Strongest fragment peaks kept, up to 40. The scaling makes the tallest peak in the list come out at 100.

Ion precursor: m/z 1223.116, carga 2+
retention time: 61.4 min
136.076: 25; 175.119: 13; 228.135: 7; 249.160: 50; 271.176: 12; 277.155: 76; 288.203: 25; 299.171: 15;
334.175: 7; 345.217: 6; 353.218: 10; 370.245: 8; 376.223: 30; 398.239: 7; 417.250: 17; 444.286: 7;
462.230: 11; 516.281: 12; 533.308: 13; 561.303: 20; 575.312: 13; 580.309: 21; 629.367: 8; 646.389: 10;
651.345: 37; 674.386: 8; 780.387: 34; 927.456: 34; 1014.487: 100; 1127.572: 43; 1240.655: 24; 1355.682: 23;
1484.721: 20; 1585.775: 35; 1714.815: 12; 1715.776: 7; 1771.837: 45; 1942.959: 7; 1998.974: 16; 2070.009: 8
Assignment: LYVAGGLGETEDLLSFEAYELR, probability 99%
Modified residues: none; Calculated monoisotopic mass: 2444.2111 Da; Intensity explained: 89%; Bond coverage: 19 of 21; Organism: Homo sapiens; Neutral mass: 2444.217 Da; Order taken from the database: L1-Y2
Interpreted peaks: 175.119 is y1, 288.203 is y2, 417.250 is y3, 580.309 is y4, 651.345 is y5, 780.387 is y6, 927.456 is y7, 1014.487 is y8, 1127.572 is y9, 1240.655 is y10, 1355.682 is y11, 1484.721 is y12, 1585.775 is y13, 1714.815 is y14, 1771.837 is y15, 1998.974 is y18, 2070.009 is y19, 277.155 is b2, 376.223 is b3, 561.303 is b6, 674.386 is b7, 271.176 is y2-NH3, 249.160 is a2, 533.308 is a6, 646.389 is a7, 228.135 is VAG internal, 299.171 is AGGL internal, 334.175 is YVA internal, 136.076 is imm. Y

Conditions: The biological material was derived from Homo sapiens. Proteins were subjected to digestion with trypsin. How were the ions fragmented? By HCD.